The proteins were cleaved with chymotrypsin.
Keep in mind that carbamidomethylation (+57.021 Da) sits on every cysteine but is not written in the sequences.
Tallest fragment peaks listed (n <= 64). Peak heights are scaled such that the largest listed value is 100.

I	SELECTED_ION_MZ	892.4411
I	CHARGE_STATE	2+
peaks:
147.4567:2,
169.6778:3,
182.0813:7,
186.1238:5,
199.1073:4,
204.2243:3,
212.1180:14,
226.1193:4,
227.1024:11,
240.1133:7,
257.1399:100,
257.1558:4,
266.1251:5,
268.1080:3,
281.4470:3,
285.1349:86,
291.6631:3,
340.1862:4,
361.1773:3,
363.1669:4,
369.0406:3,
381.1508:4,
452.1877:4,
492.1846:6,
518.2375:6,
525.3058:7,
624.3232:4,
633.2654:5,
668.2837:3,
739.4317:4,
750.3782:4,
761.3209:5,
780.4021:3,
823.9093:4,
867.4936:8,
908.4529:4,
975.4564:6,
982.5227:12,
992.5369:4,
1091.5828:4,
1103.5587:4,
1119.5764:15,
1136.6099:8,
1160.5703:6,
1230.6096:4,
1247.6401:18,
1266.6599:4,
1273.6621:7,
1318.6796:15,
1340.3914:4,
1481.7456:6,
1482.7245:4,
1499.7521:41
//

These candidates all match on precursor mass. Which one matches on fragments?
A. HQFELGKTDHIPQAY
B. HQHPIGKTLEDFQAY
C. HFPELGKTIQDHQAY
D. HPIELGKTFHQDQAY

C
The b and y ions that match come to 3 for A, 3 for B, 14 for C and 3 for D.

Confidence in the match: very strong
Peak identities: 182.0813 = y1; 186.1238 = internal GK; 199.1073 = internal PE-CO; 227.1024 = internal PE; 257.1399 = a2; 266.1251 = internal HQ; 285.1349 = b2; 340.1862 = internal PEL; 363.1669 = y3-H2O; 381.1508 = internal QDH; 452.1877 = internal DHQA; 518.2375 = y4; 525.3058 = internal PELGK; 624.3232 = b5; 633.2654 = y5; 750.3782 = y13(2+); 761.3209 = y6; 823.9093 = y14(2+); 975.4564 = y8; 1103.5587 = y9; 1160.5703 = y10; 1266.6599 = b11; 1273.6621 = y11; 1481.7456 = y13-H2O; 1482.7245 = y13-NH3; 1499.7521 = y13